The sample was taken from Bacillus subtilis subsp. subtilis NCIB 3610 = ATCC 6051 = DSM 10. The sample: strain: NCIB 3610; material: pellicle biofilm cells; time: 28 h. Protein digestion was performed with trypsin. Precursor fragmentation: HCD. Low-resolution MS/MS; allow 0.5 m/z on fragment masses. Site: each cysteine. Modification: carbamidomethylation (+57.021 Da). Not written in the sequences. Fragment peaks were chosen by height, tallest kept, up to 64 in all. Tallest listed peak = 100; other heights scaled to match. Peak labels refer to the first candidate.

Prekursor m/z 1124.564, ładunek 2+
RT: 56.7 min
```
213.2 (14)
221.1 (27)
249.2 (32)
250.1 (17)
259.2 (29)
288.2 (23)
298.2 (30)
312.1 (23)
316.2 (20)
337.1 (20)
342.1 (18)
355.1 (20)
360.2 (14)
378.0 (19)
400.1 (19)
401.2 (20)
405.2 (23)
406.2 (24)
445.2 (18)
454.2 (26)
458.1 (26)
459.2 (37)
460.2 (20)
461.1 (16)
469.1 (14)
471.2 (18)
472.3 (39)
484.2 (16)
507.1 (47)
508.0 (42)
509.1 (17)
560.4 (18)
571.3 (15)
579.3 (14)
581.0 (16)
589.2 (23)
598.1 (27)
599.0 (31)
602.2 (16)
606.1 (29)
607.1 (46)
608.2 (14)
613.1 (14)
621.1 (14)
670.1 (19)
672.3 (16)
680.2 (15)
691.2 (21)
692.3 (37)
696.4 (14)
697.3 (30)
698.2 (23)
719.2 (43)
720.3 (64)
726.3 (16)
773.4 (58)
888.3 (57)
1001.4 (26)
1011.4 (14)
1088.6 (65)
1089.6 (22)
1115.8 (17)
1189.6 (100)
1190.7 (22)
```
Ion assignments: y(2) +LR 288.2 | y(3) +I 401.2 | y(4) +A 472.3 | y(6) +AE 672.3 | y(7) +T 773.4 | y(8) +D 888.3 | y(9) +L 1001.4 | y(10) +S 1088.6 | y(11) +T 1189.6 | b(3) +ESV 316.2 | b(4) +E 445.2 | b(3)-H2O 298.2 | b(6)-H2O 598.1 | b(7)-H2O 697.3 | p-H2O²⁺ 1115.8 | y(10) 13C 1089.6 | y(11) 13C 1190.7
Best match: ESVENGVACLTSLDTAEAILR [very high, 99%]
Formula: C93H158N26O36S; Theoretical neutral mass: 2247.1053 Da; Bond coverage: 11 of 20; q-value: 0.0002; Protein match: Carbamoyl phosphate synthase pyrimidine-specific large chain (pyrAB, P25994); Location: 1026-1046; Taxon: Bacillus subtilis; Neutral mass: 2247.113 Da; Order taken from the database: E1-V3, N5-L10, A16-E17, L20-R21